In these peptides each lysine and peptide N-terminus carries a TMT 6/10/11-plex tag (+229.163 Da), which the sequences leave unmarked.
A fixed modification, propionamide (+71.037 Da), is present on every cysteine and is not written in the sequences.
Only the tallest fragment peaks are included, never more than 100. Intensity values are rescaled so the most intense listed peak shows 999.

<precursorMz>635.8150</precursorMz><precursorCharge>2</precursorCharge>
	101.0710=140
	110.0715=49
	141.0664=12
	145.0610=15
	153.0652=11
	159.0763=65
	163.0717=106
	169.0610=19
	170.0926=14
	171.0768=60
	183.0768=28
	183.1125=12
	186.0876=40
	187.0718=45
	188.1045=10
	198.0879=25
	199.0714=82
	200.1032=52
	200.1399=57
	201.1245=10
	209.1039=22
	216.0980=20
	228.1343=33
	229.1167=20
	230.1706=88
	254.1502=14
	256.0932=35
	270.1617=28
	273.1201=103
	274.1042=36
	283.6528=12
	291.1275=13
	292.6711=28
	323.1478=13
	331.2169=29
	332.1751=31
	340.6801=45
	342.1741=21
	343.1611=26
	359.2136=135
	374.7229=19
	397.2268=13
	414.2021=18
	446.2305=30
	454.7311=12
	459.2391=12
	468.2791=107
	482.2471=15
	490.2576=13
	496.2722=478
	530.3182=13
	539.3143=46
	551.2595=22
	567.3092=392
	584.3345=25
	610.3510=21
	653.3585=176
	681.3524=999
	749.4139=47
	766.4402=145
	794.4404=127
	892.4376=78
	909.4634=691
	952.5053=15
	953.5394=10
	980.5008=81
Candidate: EHANIDAQSG
Confidence in the match: 99%
PTMs: only the fixed ones; Chemical formula: C49[13C]4H84N15[15N]O20; Monoisotopic mass: 1269.6152 Da; Precursor mass error: +0.2 ppm; Intensity explained: 87%; Cleavages seen: 8 of 9; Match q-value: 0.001; Species: Mus musculus; Neutral mass: 1269.615 Da; Termini: one end was not made by the enzyme
Peak labels: 163.0717 (y2) | 291.1275 (y3) | 359.2136 (b1) | 496.2722 (b2) | 567.3092 (b3) | 681.3524 (b4) | 794.4404 (b5) | 909.4634 (b6) | 980.5008 (b7) | 145.0610 (y2-H2O) | 273.1201 (y3-H2O) | 274.1042 (y3-NH3) | 892.4376 (b6-NH3) | 446.2305 (b6-H2O²⁺) | 331.2169 (a1) | 468.2791 (a2) | 539.3143 (a3) | 653.3585 (a4) | 766.4402 (a5) | 952.5053 (a7) | 159.0763 (internal DA-CO) | 186.0876 (internal AN) | 187.0718 (internal DA) | 188.1045 (internal QS-CO) | 198.0879 (internal QS-H2O) | 200.1032 (internal AQ) | 200.1399 (internal NI-CO) | 201.1245 (internal ID-CO) | 209.1039 (internal HA) | 216.0980 (internal QS) | 228.1343 (internal NI) | 229.1167 (internal ID) | 323.1478 (internal HAN) | 343.1611 (internal NID) | 414.2021 (internal ANID) | 101.0710 (Imm-Q) | 110.0715 (Imm-H) | 230.1706 (cleaved tag)

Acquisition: Derived from Mus musculus. The digesting enzyme was trypsin. Tandem mass spectra were obtained on LTQ Orbitrap Velos. Fragment m/z values are singly charged equivalents where a charge could be assigned, and as recorded otherwise.